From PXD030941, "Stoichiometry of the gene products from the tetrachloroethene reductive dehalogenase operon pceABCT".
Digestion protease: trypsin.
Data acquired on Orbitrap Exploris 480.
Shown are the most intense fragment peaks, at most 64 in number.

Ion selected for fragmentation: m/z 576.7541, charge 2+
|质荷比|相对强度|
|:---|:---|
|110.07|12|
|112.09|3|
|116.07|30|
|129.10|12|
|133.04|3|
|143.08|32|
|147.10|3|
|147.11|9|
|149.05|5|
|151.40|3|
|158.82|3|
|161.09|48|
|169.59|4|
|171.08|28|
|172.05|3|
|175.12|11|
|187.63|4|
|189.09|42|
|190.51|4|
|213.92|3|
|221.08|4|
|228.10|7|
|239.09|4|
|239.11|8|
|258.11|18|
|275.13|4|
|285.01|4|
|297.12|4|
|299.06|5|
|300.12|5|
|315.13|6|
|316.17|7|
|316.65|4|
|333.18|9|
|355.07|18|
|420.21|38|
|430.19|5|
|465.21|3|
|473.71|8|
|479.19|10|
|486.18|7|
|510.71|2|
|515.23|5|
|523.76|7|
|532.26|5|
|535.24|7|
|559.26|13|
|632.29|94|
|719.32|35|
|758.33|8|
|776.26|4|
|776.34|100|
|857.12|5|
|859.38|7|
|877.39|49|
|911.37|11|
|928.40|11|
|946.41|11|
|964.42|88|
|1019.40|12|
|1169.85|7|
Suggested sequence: STSTGSPDSGEK
ID confidence: 0.99
Modified residues: none; Intensity explained: 68%; Bonds covered: 9 of 11; Cleavage: one end was not made by the enzyme; Residues whose order the peaks leave open: S1-T2, G10-E11
Labelled peaks: 129.10 = y1-H2O | 147.11 = y1 | 161.09 = a2 | 171.08 = b2-H2O | 189.09 = b2 | 258.11 = b3-H2O | 300.12 = SPD internal | 333.18 = y3 | 420.21 = y4 | 430.19 = y9-H2O^2 | 473.71 = y10-H2O^2 | 486.18 = PDSGE internal | 535.24 = y5 | 632.29 = y6 | 719.32 = y7 | 758.33 = y8-H2O | 776.34 = y8 | 859.38 = y9-H2O | 877.39 = y9 | 946.41 = y10-H2O | 964.42 = y10